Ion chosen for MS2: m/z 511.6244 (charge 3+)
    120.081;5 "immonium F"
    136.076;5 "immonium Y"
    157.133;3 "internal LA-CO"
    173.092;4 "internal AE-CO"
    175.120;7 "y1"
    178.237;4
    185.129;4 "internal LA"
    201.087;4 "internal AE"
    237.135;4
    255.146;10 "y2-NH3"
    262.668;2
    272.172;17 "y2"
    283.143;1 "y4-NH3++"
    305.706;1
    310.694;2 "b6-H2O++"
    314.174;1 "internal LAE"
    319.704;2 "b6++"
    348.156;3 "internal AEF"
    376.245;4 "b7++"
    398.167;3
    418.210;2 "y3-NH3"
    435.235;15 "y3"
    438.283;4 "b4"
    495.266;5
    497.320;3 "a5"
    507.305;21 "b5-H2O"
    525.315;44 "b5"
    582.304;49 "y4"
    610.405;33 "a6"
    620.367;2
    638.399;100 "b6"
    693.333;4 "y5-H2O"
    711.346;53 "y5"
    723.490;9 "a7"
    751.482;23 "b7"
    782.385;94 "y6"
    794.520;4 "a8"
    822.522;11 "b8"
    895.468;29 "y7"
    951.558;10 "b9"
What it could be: {"RIPASILAEFYPR": "99%"}
Chemical formula: C72H113N19O18; Theoretical neutral mass: 1531.8511 Da; Precursor error: +0.2 ppm; Intensity explained: 97%; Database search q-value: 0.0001; Measured neutral mass: 1531.851 Da

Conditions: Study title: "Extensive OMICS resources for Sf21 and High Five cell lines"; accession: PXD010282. The study covers Spodoptera frugiperda and Trichoplusia ni. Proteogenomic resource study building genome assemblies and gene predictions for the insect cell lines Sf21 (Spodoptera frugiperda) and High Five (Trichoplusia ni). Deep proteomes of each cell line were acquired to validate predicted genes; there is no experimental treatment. Digest: trypsin. The software merged each recognised isotope cluster into one peak at charge 1.